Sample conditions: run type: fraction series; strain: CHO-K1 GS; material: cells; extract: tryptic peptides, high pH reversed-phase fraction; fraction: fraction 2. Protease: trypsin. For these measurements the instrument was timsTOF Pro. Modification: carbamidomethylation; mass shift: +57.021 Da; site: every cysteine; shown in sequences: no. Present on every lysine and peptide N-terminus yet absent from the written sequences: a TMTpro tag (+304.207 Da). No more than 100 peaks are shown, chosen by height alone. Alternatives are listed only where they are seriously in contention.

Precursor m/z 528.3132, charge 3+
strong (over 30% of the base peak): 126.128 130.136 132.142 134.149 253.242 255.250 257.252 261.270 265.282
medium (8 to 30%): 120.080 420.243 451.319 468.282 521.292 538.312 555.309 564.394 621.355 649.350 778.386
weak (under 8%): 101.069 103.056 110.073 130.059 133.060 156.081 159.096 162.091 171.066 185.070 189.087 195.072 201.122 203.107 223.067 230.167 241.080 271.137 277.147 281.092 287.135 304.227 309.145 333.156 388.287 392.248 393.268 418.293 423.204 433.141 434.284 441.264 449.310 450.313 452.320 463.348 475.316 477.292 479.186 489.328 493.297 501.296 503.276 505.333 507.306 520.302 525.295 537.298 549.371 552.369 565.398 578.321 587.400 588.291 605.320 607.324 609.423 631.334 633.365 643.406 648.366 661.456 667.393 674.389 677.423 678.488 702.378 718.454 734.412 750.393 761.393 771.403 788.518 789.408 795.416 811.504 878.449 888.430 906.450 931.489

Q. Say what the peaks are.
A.
451.32: y1 +K
564.39: y2 +L
420.24: b1 +D
521.29: b2 +T
649.35: b3 +Q
778.39: b4 +E
906.45: b5 +Q
788.52: y4-NH3
503.28: b2-H2O
631.33: b3-H2O
888.43: b5-H2O
392.25: a1
493.30: a2
621.36: a3
750.39: a4
878.45: a5
126.13: tag reporter
130.14: tag reporter
132.14: tag reporter
134.15: tag reporter
452.32: y1 iso1
565.40: y2 iso1

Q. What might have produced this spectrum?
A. DTQEQLLK
Est. probability: 0.99

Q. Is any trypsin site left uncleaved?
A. Missed cleavages: none.

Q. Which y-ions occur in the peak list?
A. y1 and y2.

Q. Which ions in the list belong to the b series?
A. b1, b2, b3, b4 and b5.

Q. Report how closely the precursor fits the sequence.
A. Error in ppm: -2.9 (calculated m/z 528.3147).